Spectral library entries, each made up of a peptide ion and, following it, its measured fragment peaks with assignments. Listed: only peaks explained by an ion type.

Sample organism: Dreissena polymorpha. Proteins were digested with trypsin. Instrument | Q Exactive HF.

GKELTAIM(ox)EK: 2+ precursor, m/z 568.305
950.484=6.3 y8,886.486=5.6 y8-CH4SO,
821.431=6.9 y7,757.447=4.6 y7-CH4SO,
708.357=11.9 y6,644.357=5.6 y6-CH4SO,
607.305=6.2 y5,423.192=5.7 y3,
359.194=4.5 y3-CH4SO,315.166=6.1 b3,
297.160=4.8 b3-H2O,186.124=29.0 b2,
147.113=10.9 y1,130.086=10.9 y1-NH3,
129.102=100.0 y1-H2O,102.055=6.4 imm E,
86.097=6.4 imm L/I,84.081=36.6 imm K-NH3,
84.045=4.7 imm E-H2O
Confidence: 99%